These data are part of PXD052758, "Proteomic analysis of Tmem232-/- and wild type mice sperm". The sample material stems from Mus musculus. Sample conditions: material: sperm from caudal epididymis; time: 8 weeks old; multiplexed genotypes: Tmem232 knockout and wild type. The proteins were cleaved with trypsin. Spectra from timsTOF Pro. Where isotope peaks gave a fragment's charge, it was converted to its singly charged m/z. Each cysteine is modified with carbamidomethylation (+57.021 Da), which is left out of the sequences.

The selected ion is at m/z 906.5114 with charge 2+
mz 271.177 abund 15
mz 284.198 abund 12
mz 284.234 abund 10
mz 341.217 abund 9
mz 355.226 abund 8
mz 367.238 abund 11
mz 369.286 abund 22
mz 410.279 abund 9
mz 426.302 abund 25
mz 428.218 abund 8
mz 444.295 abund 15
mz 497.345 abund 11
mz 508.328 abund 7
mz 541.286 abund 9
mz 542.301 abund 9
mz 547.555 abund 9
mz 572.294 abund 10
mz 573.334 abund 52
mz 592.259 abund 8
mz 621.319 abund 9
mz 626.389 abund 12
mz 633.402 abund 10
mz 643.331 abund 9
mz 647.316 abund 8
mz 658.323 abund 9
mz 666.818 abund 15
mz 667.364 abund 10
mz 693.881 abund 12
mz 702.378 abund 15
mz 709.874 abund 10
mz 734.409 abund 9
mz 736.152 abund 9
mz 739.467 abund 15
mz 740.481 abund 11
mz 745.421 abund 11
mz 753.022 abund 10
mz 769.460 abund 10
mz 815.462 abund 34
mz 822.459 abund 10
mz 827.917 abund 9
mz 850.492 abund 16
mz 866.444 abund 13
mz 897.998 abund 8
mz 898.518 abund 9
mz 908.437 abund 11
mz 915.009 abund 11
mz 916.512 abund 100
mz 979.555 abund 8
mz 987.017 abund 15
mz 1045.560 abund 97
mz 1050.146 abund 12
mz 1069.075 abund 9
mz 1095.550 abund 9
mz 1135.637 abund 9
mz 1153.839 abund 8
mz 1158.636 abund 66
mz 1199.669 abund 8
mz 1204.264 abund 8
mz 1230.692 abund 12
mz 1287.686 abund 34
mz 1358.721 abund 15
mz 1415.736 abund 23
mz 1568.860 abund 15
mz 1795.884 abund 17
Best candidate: LLGLGAEIETLEEGLVR (confidence 99%)
PTMs: none
Theoretical neutral mass: 1811.0040 Da
Precursor mass error: +2.3 ppm
Cleavages seen: 11 of 16
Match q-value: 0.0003
Protein: Thioredoxin domain-containing protein 2 (Txndc2, Q6P902)
Residues: 397-413
Order not fixed by the main ion series: L1-G3, G14-R17
Fragment ions:
284.198  b3
341.217  LGLG internal
444.295  y4
573.334  y5
702.378  y6
815.462  y7
897.998  precursor-NH3++
916.512  y8
979.555  b10-H2O
1045.560  y9
1158.636  y10
1287.686  y11
1358.721  y12
1415.736  y13